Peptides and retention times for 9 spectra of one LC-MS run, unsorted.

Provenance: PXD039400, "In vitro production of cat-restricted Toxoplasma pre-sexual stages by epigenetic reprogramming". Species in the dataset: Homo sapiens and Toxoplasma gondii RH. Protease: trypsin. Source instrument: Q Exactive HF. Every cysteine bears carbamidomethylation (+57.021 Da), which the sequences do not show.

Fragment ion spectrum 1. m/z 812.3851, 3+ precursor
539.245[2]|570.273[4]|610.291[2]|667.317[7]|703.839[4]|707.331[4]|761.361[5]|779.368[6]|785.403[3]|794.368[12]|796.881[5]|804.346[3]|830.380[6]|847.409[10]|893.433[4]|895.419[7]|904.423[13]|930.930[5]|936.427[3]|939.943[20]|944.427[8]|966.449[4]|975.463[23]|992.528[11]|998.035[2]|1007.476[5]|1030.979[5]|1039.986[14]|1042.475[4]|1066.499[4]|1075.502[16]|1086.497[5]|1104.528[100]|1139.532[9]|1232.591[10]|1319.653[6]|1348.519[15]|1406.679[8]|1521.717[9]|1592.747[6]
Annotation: 707.331 [y7] | 794.368 [y8] | 893.433 [y9] | 1007.476 [y10] | 1104.528 [y11] | 1319.653 [y13] | 1406.679 [y14] | 703.839 [y14^2+] | 1521.717 [y15] | 761.361 [y15^2+] | 1592.747 [y16] | 796.881 [y16^2+] | 847.409 [y17^2+] | 904.423 [y18^2+] | 939.943 [y19^2+] | 975.463 [y20^2+] | 1039.986 [y21^2+] | 1075.502 [y22^2+] | 895.419 [y18-H2O^2+] | 930.930 [y19-H2O^2+] | 966.449 [y20-H2O^2+] | 1030.979 [y21-H2O^2+] | 1066.499 [y22-H2O^2+] | 539.245 [b6-H2O] | 610.291 [b7-H2O]
Putative peptide: EGVAEAANTADSSKPNVSASESASR
Estimated probability: 99%
Further peaks fit a co-eluting peptide: ICDECNYGSYQGR, charge 2, m/z 811.32; its peaks: 667.317 [y6] | 830.380 [y7] | 944.427 [y8] | 1348.519 [y11]
RT: 48.9 min

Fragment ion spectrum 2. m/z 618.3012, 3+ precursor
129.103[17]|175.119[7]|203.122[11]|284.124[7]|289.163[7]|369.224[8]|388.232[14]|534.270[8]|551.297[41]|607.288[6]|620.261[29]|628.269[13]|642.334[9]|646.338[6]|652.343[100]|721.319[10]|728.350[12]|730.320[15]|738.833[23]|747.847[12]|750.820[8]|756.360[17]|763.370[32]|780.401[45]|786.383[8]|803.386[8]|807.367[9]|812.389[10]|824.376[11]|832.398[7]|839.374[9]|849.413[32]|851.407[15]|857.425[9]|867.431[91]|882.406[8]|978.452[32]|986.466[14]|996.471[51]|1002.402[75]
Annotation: 175.119 [y1] | 289.163 [y2] | 388.232 [y3] | 551.297 [y4] | 652.343 [y5] | 780.401 [y6] | 867.431 [y7] | 996.471 [y8] | 747.847 [y13^2+] | 642.334 [b6] | 857.425 [b8] | 986.466 [b9] | 534.270 [y4-NH3] | 763.370 [y6-NH3] | 803.386 [y14-NH3^2+] | 203.122 [a2] | 284.124 [internal PGE]
Putative peptide: MVKPGESQESQTYVNR
Estimated probability: 99%
RT: 47.2 min

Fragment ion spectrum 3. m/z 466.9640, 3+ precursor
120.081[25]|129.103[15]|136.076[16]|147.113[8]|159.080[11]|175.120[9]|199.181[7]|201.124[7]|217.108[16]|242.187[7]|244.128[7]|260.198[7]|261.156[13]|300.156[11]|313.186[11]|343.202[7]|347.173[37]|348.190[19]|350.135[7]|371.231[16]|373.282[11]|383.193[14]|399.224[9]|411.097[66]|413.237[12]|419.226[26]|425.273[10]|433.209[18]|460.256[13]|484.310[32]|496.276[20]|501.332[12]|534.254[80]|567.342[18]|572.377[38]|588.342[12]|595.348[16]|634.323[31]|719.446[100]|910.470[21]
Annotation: 147.113 [y1] | 260.198 [y2] | 373.282 [y3] | 572.377 [y5] | 719.446 [y6] | 242.187 [b2] | 371.231 [b3] | 484.310 [b4] | 129.103 [y1-H2O] | 313.186 [internal AQL] | 347.173 [internal FAQ] | 460.256 [internal FAQL] | 120.081 [F immonium]
Putative peptide: LKEIPVFAQLLK
Estimated probability: 99%
RT: 230.9 min

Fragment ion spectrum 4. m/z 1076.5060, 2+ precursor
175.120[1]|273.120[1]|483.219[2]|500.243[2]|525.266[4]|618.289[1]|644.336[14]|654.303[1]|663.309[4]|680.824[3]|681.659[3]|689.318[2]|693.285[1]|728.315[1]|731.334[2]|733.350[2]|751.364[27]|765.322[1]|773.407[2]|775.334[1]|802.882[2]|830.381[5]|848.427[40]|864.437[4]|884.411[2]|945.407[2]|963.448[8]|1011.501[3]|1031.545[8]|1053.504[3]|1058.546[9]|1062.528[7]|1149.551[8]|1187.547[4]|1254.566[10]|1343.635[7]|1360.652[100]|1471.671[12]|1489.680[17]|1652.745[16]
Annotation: 175.120 [y1] | 644.336 [y5] | 848.427 [y7] | 963.448 [y8] | 1062.528 [y9] | 1149.551 [y10] | 1360.652 [y12] | 680.824 [y12^2+] | 1489.680 [y13] | 1652.745 [y14] | 273.120 [b3] | 500.243 [b5] | 663.309 [b6] | 773.407 [y6-H2O] | 1343.635 [y12-NH3] | 1471.671 [y13-H2O] | 483.219 [b5-NH3] | 775.334 [b7-NH3]
Putative peptide: GSQLNYEPNSVDGFPKEDR
Estimated probability: 99%
RT: 69.4 min

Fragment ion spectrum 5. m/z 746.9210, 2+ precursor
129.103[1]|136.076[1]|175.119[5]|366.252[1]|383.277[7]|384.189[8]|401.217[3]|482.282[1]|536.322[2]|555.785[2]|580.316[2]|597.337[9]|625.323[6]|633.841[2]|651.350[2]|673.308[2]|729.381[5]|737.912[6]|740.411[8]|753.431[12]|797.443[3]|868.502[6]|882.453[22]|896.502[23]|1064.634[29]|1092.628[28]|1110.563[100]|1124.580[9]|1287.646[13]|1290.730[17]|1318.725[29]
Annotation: 175.119 [y1] | 401.217 [y3] | 597.337 [y5] | 753.431 [y7] | 1110.563 [y10] | 555.785 [y10^2+] | 633.841 [y11^2+] | 383.277 [b3] | 740.411 [b6] | 797.443 [b7] | 896.502 [b8] | 1092.628 [b10] | 1318.725 [b12] | 384.189 [y3-NH3] | 580.316 [y5-NH3] | 625.323 [y11-NH3^2+] | 366.252 [b3-NH3] | 651.350 [b12-NH3^2+] | 1064.634 [a10] | 1290.730 [a12] | 737.912 [precursor-H2O^2+]
Putative peptide: LLRPMEGVPVPER
Estimated probability: 99%
RT: 85.6 min

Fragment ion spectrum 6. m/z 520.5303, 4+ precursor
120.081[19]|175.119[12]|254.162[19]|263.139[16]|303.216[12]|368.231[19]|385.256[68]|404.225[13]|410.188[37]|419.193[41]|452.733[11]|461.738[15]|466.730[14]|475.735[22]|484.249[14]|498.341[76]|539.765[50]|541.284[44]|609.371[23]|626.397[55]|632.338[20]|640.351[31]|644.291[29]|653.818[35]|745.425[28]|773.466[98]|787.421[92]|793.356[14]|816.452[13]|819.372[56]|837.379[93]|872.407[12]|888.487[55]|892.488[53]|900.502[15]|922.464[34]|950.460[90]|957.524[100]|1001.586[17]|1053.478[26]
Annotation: 175.119 [y1] | 385.256 [y3] | 498.341 [y4] | 626.397 [y5] | 773.466 [y6] | 888.487 [y7] | 1001.586 [y8] | 254.162 [b2] | 837.379 [b7] | 419.193 [b7^2+] | 950.460 [b8] | 475.735 [b8^2+] | 539.765 [b9^2+] | 653.818 [b11^2+] | 368.231 [y3-NH3] | 609.371 [y5-NH3] | 819.372 [b7-H2O] | 410.188 [b7-H2O^2+] | 466.730 [b8-H2O^2+] | 922.464 [a8] | 120.081 [F immonium]
Putative peptide: RPHQCGTIQLDFQLPIR
Estimated probability: 98%
RT: 187.5 min

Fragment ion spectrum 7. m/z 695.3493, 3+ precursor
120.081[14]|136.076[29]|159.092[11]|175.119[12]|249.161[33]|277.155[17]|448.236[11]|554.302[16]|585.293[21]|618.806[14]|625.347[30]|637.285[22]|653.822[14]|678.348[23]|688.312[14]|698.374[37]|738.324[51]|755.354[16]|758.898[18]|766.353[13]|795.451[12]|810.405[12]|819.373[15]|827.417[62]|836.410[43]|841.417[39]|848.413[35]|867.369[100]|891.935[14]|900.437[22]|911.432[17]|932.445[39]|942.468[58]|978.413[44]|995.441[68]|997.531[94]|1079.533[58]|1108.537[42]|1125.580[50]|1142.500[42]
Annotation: 175.119 [y1] | 448.236 [y3] | 585.293 [y4] | 698.374 [y5] | 827.417 [y6] | 997.531 [y8] | 1125.580 [y9] | 277.155 [b2] | 810.405 [y6-NH3] | 1108.537 [y9-NH3] | 618.806 [y10-NH3^2+] | 249.161 [a2] | 136.076 [Y immonium]
Putative peptide: YLYIYDQQGIELHCLR
Estimated probability: 99%
RT: 160.8 min

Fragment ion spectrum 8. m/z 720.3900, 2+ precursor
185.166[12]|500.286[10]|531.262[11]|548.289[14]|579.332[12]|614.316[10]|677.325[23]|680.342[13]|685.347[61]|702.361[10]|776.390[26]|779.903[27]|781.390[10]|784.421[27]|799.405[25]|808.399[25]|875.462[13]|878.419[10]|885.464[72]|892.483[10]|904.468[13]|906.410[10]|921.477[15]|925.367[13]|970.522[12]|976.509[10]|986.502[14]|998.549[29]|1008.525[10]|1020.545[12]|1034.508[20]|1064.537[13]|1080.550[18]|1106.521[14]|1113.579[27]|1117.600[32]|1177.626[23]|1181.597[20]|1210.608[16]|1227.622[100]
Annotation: 548.289 [y4] | 685.347 [y5] | 784.421 [y6] | 885.464 [y7] | 998.549 [y8] | 1113.579 [y9] | 1227.622 [y10] | 614.316 [y10^2+] | 892.483 [b8] | 1020.545 [b9] | 531.262 [y4-NH3] | 1210.608 [y10-NH3] | 875.462 [b8-NH3] | 185.166 [a2]
Putative peptide: IVNDLTVHQLCK
Estimated probability: 99%
RT: 60.4 min

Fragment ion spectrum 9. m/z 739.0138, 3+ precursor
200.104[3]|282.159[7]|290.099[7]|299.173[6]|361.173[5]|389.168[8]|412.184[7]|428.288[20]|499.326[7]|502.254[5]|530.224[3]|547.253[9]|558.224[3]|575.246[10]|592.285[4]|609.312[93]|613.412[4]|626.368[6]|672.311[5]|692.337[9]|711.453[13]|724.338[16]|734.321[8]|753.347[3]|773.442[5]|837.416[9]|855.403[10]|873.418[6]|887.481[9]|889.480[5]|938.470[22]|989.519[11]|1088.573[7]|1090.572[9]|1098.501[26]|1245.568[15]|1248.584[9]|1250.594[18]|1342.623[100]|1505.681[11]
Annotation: 609.312 [y5] | 724.338 [y6] | 837.416 [y7] | 938.470 [y8] | 1098.501 [y9] | 1245.568 [y10] | 1342.623 [y11] | 1505.681 [y12] | 753.347 [y12^2+] | 200.104 [b2] | 299.173 [b3] | 873.418 [b8] | 592.285 [y5-NH3] | 692.337 [b7-H2O] | 855.403 [b8-H2O] | 412.184 [internal PAEN] | 575.246 [internal PAENY] | 734.321 [internal PFCTID]
Putative peptide: QAVPAENYPFCTIDPHEAR
Estimated probability: 99%
RT: 106.2 min